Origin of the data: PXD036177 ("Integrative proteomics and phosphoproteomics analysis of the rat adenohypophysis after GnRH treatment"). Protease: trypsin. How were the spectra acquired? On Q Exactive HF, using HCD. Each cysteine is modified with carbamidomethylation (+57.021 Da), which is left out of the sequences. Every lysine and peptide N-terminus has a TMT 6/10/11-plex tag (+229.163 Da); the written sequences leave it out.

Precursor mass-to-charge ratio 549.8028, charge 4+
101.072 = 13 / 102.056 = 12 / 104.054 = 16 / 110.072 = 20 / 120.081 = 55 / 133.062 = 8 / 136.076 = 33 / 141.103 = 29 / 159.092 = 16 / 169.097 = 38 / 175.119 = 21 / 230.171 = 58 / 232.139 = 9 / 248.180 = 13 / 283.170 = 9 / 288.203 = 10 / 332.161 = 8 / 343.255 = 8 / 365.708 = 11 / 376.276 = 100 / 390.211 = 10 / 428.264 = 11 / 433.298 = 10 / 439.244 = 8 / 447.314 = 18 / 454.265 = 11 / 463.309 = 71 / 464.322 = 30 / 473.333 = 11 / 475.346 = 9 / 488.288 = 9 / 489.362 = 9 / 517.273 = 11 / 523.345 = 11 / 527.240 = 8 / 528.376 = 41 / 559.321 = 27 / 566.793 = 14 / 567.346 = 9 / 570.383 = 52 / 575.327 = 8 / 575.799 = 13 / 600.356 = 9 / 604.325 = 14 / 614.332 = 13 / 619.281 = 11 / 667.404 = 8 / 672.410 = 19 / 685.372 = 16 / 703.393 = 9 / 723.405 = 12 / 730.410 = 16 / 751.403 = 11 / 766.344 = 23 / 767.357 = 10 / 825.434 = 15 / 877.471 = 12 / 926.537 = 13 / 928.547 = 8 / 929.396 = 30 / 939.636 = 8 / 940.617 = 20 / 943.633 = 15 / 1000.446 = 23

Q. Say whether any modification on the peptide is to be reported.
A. None to report.

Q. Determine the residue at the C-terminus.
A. K, lysine.

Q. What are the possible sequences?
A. SHIYFWSLEGGNLSK (prob. 99%)

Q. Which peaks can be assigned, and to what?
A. imm E = 102.056, imm H = 110.072, imm F = 120.081, imm Y = 136.076, imm W = 159.092, tag ion = 230.171, b4^2+ = 365.708, y1 = 376.276, b5^2+ = 439.244, b2 = 454.265, y2 = 463.309, b7-18^2+ = 566.793, b3 = 567.346, b7^2+ = 575.799, b4 = 730.410, b5 = 877.471

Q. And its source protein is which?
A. Echinoderm microtubule-associated protein-like 2 (Eml2, Q6P6T4), residues 227 to 241.

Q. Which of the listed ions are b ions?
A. b2, b3, b4, b5 and b7.